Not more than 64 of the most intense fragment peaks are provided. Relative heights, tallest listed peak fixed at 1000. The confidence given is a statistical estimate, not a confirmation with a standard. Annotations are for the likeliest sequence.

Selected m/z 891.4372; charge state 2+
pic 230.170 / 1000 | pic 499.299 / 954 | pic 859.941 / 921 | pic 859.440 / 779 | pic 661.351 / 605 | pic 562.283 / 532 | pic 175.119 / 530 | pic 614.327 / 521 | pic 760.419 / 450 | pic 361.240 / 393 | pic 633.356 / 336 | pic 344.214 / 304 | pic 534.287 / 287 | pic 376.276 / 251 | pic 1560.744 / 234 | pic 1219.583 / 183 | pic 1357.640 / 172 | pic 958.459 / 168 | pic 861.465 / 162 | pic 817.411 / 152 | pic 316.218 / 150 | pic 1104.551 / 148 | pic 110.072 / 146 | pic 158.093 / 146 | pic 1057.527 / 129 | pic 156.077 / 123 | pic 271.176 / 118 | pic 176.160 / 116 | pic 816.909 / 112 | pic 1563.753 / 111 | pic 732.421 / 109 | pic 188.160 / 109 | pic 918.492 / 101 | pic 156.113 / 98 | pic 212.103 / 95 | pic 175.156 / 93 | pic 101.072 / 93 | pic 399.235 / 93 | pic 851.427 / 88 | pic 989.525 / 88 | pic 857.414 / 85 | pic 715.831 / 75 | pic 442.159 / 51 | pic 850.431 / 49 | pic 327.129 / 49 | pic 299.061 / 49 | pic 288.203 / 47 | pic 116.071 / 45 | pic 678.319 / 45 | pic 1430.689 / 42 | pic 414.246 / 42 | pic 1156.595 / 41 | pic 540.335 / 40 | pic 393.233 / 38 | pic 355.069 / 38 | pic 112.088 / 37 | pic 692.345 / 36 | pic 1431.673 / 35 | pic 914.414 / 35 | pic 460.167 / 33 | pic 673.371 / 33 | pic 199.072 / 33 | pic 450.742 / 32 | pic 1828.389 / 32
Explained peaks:
Q immonium 101.072
R-NH3 immonium 112.088
y1-NH3 158.093
y1 175.119
whole tag 230.170
y2-NH3 271.176
y2 288.203
a1 316.218
b1 344.214
y3-NH3 399.235
y4-CH4SO 499.299
a2 534.287
b2 562.283
y5-CH4SO 614.327
a3 633.356
b3 661.351
y5 678.319
a4 732.421
b4 760.419
y8-CH4SO 857.414
precursor-CH4SO(2+) 859.440
precursor-CH4SO(2+) 13C 859.941
b5 861.465
b6 918.492
y9-CH4SO 958.459
b7 989.525
y10-CH4SO 1057.527
b8 1104.551
y11-CH4SO 1156.595
b9 1219.583
Potential peptides:
1. (+229.16)-NW(+31.99)VVTGADDM(+15.99)QIR (90%)
Modifications: a TMT 6/10/11-plex tag on the N-terminus, dioxidation on W2 and oxidation on M10
Elemental formula: C72[13C]4H121N20[15N]O26S
Backbone bonds with an ion: 11 of 12
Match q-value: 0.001
Source protein: Coatomer subunit beta' (Copb2, O55029)
Taxon: Mus musculus
Stretches of unproven order: M10-Q11

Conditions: The sample analysed here came from Mus musculus. Enzyme: trypsin. Run on Q Exactive, fragmented with HCD.